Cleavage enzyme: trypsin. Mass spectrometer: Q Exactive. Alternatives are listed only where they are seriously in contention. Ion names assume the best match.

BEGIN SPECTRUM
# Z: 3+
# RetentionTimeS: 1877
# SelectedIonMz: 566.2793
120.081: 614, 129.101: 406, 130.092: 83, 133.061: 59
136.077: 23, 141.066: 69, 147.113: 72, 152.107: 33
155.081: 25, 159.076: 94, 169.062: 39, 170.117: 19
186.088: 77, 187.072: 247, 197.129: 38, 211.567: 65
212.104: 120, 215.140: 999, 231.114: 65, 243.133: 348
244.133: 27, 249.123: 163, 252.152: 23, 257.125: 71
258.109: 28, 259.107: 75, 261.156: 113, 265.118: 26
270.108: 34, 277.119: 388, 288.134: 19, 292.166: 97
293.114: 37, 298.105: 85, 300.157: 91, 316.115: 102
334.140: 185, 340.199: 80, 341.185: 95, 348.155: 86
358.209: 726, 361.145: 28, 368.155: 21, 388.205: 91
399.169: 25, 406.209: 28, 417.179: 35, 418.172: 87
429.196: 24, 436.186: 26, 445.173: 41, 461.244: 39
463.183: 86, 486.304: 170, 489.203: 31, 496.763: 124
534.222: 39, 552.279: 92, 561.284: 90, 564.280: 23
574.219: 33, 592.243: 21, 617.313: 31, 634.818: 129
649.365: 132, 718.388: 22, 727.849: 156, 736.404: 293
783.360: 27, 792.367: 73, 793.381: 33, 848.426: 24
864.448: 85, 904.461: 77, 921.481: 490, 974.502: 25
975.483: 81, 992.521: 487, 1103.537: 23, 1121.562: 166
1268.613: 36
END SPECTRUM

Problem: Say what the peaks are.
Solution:
ion	m/z
F immonium	120.081
Y immonium	136.077
y1+	147.113
int(EG-CO)	159.076
int(EG-H2O)	169.062
int(GQ)	186.088
int(EG)	187.072
int(PN)	212.104
a2+	215.140
b2+	243.133
y2-NH3+	244.133
int(EF-CO)	249.123
int(AGQ)	257.125
int(EAG)	258.109
int(EF-H2O)	259.107
y2+	261.156
int(EF)	277.119
int(YK)	292.166
int(EGE-H2O)	298.105
b3+	300.157
int(EGE)	316.115
int(GEF)	334.140
y3-H2O+	340.199
y3-NH3+	341.185
int(FEA)	348.155
y3+	358.209
b4+	429.196
int(GQSY)	436.186
y8++	461.244
int(EGEF)	463.183
y4+	486.304
y9++	496.763
y10-H2O++	552.279
y10++	561.284
y11++	634.818
y5+	649.365
y6-H2O+	718.388
y13++	727.849
y6+	736.404
y14-H2O++	783.360
y14++	792.367
y7+	864.448
y8-NH3+	904.461
y8+	921.481
y9-H2O+	974.502
y9-NH3+	975.483
y9+	992.521
y10-H2O+	1103.537
y10+	1121.562

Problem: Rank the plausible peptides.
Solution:
* LEGEFEAGQSYKPNK (prob. 99%)

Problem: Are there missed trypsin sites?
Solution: Missed cleavages: none.

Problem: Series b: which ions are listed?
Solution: b2, b3 and b4.

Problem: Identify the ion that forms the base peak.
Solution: The peak at m/z 215.140 is assigned to a2+, which represents the first 2 residues (LE), charge 1+, minus CO.

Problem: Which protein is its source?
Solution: 2-oxoglutarate dehydrogenase E1 component (sucA, Q57AX5), residues 568 to 582.